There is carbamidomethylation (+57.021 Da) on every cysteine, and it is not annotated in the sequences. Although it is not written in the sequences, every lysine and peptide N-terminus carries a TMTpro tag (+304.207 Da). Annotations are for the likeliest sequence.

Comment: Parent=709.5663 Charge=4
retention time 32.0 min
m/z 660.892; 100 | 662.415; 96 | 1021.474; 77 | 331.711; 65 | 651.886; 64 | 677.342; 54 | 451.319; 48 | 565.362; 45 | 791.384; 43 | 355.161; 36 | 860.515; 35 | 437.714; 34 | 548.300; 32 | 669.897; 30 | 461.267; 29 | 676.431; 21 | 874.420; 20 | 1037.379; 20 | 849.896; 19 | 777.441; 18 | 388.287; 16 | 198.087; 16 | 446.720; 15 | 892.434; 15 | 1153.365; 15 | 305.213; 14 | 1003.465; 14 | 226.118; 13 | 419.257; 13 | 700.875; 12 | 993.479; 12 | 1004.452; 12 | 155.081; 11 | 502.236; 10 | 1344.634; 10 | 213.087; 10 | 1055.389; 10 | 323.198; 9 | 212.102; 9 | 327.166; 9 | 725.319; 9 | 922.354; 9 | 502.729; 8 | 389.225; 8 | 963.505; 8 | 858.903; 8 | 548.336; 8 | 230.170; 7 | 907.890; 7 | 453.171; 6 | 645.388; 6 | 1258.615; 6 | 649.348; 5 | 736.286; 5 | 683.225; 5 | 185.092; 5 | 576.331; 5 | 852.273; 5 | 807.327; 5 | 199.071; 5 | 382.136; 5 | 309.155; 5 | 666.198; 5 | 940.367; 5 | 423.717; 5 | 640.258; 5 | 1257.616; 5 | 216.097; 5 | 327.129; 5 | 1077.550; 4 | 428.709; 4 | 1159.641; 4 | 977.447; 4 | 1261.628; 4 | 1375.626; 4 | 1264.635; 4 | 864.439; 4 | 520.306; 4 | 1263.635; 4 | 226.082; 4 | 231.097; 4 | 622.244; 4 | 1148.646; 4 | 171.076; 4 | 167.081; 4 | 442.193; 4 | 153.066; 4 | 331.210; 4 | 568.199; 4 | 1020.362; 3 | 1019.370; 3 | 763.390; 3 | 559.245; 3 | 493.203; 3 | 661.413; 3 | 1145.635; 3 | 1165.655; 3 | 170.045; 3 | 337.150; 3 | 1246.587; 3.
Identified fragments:
y1 +K	451.319
y2 +N	565.362
y3 +P	662.415
y3²⁺	331.711
y4 +D	777.441
y4²⁺	389.225
y6 +AD	963.505
y7 +N	1077.550
y14²⁺	907.890
b1 +N	419.257
b2 +E	548.300
b3 +E	677.342
b4 +N	791.384
b5 +T	892.434
b6 +E	1021.474
b9 +PGA	1246.587
b10 +E	1375.626
y2-NH3	548.336
y3-NH3	645.388
y3-NH3²⁺	323.198
y14-H3PO4²⁺	858.903
b5-H2O	874.420
b6-H2O	1003.465
b6-NH3	1004.452
a2	520.306
a3	649.348
a4	763.390
a5	864.439
a6	993.479
internal-PG	155.081
internal-DP-CO	185.092
internal-NT-H2O	198.087
internal-PN	212.102
internal-DP	213.087
internal-NT	216.097
internal-PGA	226.118
internal-TE	231.097
internal-DPN	327.129
internal-EPGA	355.161
internal-NTEP	442.193
cleaved tag	305.213
Proposed sequence: NEENTEPGAES(+79.97)SENADDPNK
Estimated confidence: 0.50
Other contenders: NEENTEPGAESS(+79.97)ENADDPNK (0.45)
From protein: Matrin-3 (MATR3, P43243) | Protein positions: 737-756 | Organism: Homo sapiens | Measured neutral mass: 2834.236 Da

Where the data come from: Sample source (organism): Homo sapiens. Experimental condition: run type: fraction series; extract: Fe-NTA phosphopeptide enrichment; fraction: 18. The digesting enzyme was trypsin. Note that the data were acquired on Orbitrap Ascend with HCD fragmentation.